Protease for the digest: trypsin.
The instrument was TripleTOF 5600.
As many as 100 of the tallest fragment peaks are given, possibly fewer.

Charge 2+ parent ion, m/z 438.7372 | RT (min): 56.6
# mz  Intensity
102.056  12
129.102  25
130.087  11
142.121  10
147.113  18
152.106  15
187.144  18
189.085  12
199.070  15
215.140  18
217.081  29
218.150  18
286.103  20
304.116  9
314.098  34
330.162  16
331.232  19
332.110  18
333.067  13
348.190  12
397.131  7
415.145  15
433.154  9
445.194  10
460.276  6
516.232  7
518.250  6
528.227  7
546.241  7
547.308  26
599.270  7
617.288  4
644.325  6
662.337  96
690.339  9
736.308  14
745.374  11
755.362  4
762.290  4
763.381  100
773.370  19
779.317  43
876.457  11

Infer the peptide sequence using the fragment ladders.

The neutral mass of the precursor (m/z 438.7372, 2+) is 875.460 Da.

Reading from the C-terminal end, the y series starts at water plus a proton (19.018):
y1 147.113: +128.095 = K
y2 218.150: +71.037 = A
y3 331.232: +113.082 = L/I
y4 460.276: +129.044 = E
y5 547.308: +87.032 = S
y6 662.337: +115.029 = D
y7 763.381: +101.044 = T
Remaining mass between the last y ion and MH+: 113.09 = L/I

b ladder (N-terminus first), start = proton (1.007):
b2 215.140: +214.133 = a gap that may be L/I + T (this step gives no order)
b3 330.162: +115.022 = D
b5 546.241: +216.079 = a gap that may be D + T, or E + S (this step gives no order)
Gap from the last b ion to MH+ - H2O: 312.22 = possibly R + R

Record: peptide LTDSELAK, matched; mass 875.460 Da, calculated. Note that the steps do not separate L from I.

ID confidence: very high, 99%
Peak labels: 147.113 (y1+); 218.150 (y2+); 331.232 (y3+); 460.276 (y4+); 547.308 (y5+); 662.337 (y6+); 763.381 (y7+); 215.140 (b2+); 330.162 (b3+); 546.241 (b5+); 129.102 (y1-H2O+); 130.087 (y1-NH3+); 644.325 (y6-H2O+); 745.374 (y7-H2O+); 528.227 (b5-H2O+); 187.144 (a2+); 189.085 (int. TD-CO); 199.070 (int. TD-H2O); 217.081 (int. TD); 286.103 (int. TDS-H2O); 304.116 (int. TDS); 314.098 (int. DSE-H2O); 332.110 (int. DSE); 433.154 (int. TDSE); 445.194 (int. DSEL); 102.056 (imm(E))